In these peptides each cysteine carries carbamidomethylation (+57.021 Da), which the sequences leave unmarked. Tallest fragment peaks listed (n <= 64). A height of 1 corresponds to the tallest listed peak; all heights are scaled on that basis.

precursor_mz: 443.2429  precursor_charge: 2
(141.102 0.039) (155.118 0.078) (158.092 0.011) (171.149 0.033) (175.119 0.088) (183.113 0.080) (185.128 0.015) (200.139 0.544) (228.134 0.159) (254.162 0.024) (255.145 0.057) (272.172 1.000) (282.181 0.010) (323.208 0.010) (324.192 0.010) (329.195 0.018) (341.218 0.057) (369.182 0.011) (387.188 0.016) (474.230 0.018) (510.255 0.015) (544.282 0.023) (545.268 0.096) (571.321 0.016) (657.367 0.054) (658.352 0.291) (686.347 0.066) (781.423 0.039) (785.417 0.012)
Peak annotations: 158.092 y1-NH3, 175.119 y1, 185.128 int. LA, 200.139 a2, 228.134 b2, 254.162 y2-H2O, 255.145 y2-NH3, 272.172 y2, 323.208 b3-H2O, 324.192 b3-NH3, 341.218 b3, 387.188 int. LASN(deam), 474.230 y4, 545.268 y5, 658.352 y6
What it could be:
- NILASN(deam)PR (confidence 99%)
Modified residues: deamidation on N6
Molecular formula: C37H64N12O13
Bonds covered: 5 of 7
Precursor neutral mass: 884.471 Da

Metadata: The analysed material came from Homo sapiens. Protease used: trypsin. Acquired with HCD fragmentation.